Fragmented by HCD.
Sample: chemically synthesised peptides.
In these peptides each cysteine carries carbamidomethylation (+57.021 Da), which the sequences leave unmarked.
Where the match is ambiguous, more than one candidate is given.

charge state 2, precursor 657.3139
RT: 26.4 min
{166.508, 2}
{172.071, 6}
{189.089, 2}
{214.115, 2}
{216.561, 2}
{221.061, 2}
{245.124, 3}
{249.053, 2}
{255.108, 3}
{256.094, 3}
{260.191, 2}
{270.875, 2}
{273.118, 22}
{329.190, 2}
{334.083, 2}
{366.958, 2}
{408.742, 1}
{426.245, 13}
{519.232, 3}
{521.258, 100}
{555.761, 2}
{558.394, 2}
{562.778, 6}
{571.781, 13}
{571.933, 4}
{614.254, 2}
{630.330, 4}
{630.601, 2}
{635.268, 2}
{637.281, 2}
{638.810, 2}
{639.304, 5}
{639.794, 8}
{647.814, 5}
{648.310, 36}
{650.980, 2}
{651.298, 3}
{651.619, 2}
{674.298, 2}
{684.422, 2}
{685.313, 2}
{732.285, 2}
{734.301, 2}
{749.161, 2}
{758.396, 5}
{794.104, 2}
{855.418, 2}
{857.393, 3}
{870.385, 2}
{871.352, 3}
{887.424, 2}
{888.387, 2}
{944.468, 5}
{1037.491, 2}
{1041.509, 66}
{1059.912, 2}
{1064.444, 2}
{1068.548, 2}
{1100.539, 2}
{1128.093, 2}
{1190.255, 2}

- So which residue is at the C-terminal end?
  It is arginine (R).

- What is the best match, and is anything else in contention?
  1) NGTPGEQGFPGPR, 0.99

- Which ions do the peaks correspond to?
  521.258 → y10 2+
1041.509 → y10
648.310 → prec-H2O 2+
273.118 → b3
426.245 → y4
571.781 → y11 2+
172.071 → b2
562.778 → y11-H2O 2+
758.396 → y7
944.468 → y9
630.330 → y6
255.108 → b3-H2O
245.124 → a3
871.352 → b9-NH3
256.094 → b3-NH3
870.385 → b9-H2O
888.387 → b9
887.424 → y8
329.190 → y3

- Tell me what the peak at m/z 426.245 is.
  Identity of m/z 426.245: y4 - the last 4 residues (PGPR), charge 1+.

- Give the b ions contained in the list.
  b2, b3 and b9.

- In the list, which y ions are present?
  y3, y4, y6, y7, y8, y9, y10 and y11.

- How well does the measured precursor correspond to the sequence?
  The m/z should be 657.3153 in theory, so the error is -2.1 ppm.